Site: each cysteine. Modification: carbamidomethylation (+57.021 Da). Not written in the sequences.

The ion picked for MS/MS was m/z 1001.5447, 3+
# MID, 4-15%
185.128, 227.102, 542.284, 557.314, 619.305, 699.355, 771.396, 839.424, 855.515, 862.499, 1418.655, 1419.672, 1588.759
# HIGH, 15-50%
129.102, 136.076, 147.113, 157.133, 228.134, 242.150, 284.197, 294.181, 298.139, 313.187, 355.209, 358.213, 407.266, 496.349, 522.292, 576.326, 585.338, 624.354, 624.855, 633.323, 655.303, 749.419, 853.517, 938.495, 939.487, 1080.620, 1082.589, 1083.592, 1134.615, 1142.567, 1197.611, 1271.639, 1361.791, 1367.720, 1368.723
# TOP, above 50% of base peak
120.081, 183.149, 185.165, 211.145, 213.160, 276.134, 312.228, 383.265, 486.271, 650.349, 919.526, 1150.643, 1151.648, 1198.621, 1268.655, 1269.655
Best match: VIVAINKDPEAPIFQVADYGLVQDLFK (high, 99%)
PTMs: none
Formula: C141H220N32O40
Calculated mass: 3001.6165 Da
Error: -1.4 ppm
Matched intensity: 74%
Cleavages seen: 19 of 26
From protein: Electron transfer flavoprotein alpha/beta-subunit N-terminal domain-containing protein (DPMN_110418, A0A9D4KCJ6)
Protein positions: 696-722
Fragment ions: b2 (213.16), b11 13C (1151.65), b11 (1150.64), b4 (383.27), y8 (919.53), a2 (185.17), y10 13C (1198.62), immonium F (120.08), y11 (1268.66), int. PIFQ (486.27), b3 (312.23), int. PI (211.15), int. FQ (276.13), int. PI-CO (183.15), y5 (650.35), y9 13C (1083.59), b8 (853.52), y4 (522.29), y10 (1197.61), y9 (1082.59), y2 (294.18), y6 (749.42), y1 (147.11), b5 (496.35), immonium Y (136.08), b12++ 13C (624.86), y3 (407.27), int. IVA (284.20), int. PEA (298.14), b12++ (624.35), y12 (1367.72), int. PIF (358.21), y1-H2O (129.10), int. IN (228.13), y5-NH3 (633.32), int. AI-CO (157.13), int. PIFQV (585.34), y7 (862.50), int. AI (185.13), int. PE (227.10)

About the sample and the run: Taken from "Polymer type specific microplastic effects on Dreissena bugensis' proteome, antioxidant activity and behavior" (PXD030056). Sample: Dreissena rostriformis bugensis. Proteins were proteolysed with trypsin. What were the spectra measured on? Q Exactive HF-X.